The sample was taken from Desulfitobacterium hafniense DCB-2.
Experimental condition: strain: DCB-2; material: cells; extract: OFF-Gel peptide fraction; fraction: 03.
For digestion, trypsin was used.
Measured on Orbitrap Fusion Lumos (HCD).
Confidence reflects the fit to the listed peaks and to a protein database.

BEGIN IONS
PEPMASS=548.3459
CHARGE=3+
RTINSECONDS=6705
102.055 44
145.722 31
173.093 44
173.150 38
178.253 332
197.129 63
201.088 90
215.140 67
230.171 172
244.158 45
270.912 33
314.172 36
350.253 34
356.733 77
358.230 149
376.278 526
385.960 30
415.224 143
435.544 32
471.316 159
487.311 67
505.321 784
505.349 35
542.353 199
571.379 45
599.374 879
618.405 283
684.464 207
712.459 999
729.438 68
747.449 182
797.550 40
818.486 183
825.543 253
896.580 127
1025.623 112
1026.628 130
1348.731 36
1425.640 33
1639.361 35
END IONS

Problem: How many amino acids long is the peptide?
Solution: Number of residues: 11.

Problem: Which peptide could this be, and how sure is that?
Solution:
* [TMT6plex]-QIAGLIAEIQ[Deamidated]K[TMT6plex] [0.99]

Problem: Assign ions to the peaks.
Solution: imm(E) at 102.055; internal AE-28 at 173.093; internal AE at 201.088; whole tag at 230.171; internal IAE at 314.172; b1 at 358.230; y1 at 376.278; b2 at 471.316; y2-18 at 487.311; y2 at 505.321; b3 at 542.353; a4 at 571.379; b4 at 599.374; y3 at 618.405; a5 at 684.464; b5 at 712.459; y4-18 at 729.438; y4 at 747.449; a6 at 797.550; y5 at 818.486; b6 at 825.543; b7 at 896.580; b8 at 1025.623; b8 iso1 at 1026.628